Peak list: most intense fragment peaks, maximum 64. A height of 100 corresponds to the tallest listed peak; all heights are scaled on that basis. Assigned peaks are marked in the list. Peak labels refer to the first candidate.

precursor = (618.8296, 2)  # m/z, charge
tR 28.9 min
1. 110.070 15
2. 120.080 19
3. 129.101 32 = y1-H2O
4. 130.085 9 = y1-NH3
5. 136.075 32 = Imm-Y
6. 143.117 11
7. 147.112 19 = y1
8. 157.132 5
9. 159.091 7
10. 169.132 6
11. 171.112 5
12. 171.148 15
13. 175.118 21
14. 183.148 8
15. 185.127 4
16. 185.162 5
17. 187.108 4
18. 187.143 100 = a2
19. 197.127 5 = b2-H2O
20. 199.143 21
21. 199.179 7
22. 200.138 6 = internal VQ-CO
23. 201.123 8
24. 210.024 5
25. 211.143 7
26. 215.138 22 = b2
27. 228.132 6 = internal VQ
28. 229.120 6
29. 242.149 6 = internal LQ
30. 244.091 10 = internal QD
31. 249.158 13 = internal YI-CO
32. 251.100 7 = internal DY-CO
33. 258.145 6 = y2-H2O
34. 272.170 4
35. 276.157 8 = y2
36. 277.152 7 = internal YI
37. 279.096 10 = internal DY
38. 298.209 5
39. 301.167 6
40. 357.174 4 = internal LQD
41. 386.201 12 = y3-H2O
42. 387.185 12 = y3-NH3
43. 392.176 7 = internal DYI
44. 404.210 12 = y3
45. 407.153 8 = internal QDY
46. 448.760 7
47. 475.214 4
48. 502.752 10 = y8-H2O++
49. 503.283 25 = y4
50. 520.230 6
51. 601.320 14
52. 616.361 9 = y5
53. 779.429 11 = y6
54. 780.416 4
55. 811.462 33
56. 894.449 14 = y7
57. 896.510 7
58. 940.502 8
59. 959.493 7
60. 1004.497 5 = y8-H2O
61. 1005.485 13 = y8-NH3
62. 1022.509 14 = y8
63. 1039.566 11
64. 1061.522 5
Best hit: TLQDYIVQEK
Confidence: very high
Modifications: none | Chemical formula: C55H89N13O19 | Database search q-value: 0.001 | Neutral mass: 1235.645 Da

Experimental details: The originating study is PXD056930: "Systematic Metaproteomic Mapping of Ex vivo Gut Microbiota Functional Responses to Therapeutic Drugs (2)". Sample conditions: organism: human gut metagenome; material: feces (ex vivo cultured gut microbiota). Digestion was done with trypsin. Which instrument and fragmentation? Orbitrap Exploris 480 and HCD.